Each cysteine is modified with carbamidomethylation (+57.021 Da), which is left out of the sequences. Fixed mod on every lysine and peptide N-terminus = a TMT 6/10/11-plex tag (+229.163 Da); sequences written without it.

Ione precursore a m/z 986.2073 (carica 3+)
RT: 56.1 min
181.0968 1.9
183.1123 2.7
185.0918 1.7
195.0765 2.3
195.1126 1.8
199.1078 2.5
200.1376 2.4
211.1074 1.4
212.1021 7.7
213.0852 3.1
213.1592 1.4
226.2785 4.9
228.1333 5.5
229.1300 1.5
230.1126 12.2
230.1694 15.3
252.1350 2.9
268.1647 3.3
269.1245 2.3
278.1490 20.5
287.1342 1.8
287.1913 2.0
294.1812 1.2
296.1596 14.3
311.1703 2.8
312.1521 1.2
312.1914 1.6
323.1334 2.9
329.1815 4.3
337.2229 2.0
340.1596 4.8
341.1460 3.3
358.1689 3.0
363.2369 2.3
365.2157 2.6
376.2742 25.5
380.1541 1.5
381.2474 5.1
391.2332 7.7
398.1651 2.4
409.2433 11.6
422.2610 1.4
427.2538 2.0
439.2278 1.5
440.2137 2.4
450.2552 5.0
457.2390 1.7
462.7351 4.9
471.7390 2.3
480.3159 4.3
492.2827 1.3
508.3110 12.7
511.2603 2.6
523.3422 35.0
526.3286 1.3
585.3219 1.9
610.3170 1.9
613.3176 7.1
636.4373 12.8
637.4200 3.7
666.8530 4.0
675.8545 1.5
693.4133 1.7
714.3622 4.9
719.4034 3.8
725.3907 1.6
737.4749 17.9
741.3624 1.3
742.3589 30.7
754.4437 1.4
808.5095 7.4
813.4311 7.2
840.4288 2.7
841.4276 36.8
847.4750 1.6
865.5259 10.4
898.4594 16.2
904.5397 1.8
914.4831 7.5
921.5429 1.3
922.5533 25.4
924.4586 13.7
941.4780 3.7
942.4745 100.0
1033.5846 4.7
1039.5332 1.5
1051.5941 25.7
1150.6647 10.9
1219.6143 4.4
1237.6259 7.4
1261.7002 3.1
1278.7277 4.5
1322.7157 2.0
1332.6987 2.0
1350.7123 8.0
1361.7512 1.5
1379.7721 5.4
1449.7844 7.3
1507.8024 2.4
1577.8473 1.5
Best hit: GYYEVTPPTLVQTQVEGGATLFK
Estimated confidence: very high
Calculated monoisotopic mass: 2955.5999 Da
Mass error: +0.1 ppm
Bonds covered: 20 of 22
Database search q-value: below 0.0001
From protein: Asparagine--tRNA ligase, cytoplasmic (NARS1, O43776)
Residues the ladder does not order: P8-T9, T20-L21
Ion assignments:
181.0968 TP-H2O internal
195.1126 PP internal
199.1078 TP internal
200.1376 VQ-CO internal
212.1021 QT-H2O internal
213.1592 LV internal
228.1333 VQ internal
230.1126 QT internal
230.1694 intact tag
278.1490 TPP-H2O internal
287.1342 GGAT internal
287.1913 b1
294.1812 PTL-H2O internal
296.1596 TPP internal
311.1703 VQT-H2O internal
312.1914 PTL internal
329.1815 VQT internal
340.1596 QTQ-H2O internal
358.1689 QTQ internal
376.2742 y1
409.2433 PPTL internal
422.2610 a2
450.2552 b2
457.2390 VQTQ internal
508.3110 PPTLV internal
523.3422 y2
585.3219 a3
613.3176 b3
714.3622 a4
737.4749 y4
742.3589 b4
808.5095 y5
813.4311 a5
841.4276 b5
865.5259 y6
904.5397 y7-H2O
914.4831 a6
922.5533 y7
924.4586 b6-H2O
942.4745 b6
1033.5846 y8-H2O
1039.5332 b7
1051.5941 y8
1150.6647 y9
1219.6143 b9-H2O
1237.6259 b9
1261.7002 y10-NH3
1278.7277 y10
1322.7157 a10
1332.6987 b10-H2O
1350.7123 b10
1361.7512 y11-H2O
1379.7721 y11
1449.7844 b11
1577.8473 b12

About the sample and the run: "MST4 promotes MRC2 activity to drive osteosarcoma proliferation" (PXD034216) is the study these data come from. Sample: Homo sapiens. The sample: strain: SaOS-2; material: osteosarcoma cells; tmt mix: MST4 overexpression and empty vector control, three replicates each. Digestion: trypsin. Spectra were recorded on Orbitrap Fusion using HCD fragmentation.